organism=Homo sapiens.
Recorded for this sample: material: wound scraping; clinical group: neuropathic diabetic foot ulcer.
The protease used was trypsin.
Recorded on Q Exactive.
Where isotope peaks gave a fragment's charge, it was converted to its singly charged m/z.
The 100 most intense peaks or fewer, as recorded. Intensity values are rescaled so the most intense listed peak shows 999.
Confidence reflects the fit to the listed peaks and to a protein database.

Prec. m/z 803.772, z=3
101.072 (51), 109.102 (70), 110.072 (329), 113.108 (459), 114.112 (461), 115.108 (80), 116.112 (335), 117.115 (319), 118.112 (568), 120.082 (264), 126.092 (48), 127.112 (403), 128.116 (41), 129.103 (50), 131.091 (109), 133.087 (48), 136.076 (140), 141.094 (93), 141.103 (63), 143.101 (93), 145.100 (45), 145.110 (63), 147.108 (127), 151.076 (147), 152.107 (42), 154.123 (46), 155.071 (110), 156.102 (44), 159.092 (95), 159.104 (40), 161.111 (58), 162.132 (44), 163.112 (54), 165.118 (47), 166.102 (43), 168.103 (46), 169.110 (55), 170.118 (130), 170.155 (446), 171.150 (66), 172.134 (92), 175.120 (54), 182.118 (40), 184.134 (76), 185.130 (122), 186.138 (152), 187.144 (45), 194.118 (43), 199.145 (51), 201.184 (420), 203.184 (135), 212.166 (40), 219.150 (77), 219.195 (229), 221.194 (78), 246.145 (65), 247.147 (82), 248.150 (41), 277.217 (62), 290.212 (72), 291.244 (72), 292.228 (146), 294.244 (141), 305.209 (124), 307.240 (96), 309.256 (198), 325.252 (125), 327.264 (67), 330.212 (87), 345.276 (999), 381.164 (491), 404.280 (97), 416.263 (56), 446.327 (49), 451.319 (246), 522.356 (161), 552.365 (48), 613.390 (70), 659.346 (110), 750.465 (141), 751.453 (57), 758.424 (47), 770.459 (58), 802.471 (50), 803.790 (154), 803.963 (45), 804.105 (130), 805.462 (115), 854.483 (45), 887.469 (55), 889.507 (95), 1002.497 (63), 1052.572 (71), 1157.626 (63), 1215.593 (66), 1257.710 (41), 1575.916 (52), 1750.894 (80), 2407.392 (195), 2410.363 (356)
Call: VFLENVIRDAVTYTEHAK(itraq8)
Estimated confidence: 0.85
PTMs: an iTRAQ 8-plex tag on K18
Monoisotopic mass: 2408.3007 Da
Explained intensity: 28%
Bond coverage: 7 of 17
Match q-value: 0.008
Protein: Histone H4 (H4C1, P62805)
Residues: 61-78
Stretches of unproven order: V1-F2, L3-A10, V11-T12, T14-E15
Fragment matches: 118.112 = reporter; 114.112 = reporter; 113.108 = reporter; 116.112 = reporter; 110.072 = imm H; 117.115 = reporter; 451.319 = y1; 522.356 = y2; 136.076 = imm Y; 889.507 = y5; 330.212 = y3 2+; 247.147 = b2; 115.108 = reporter; 1750.894 = b15; 219.150 = a2; 1052.572 = y6; 1157.626 = b10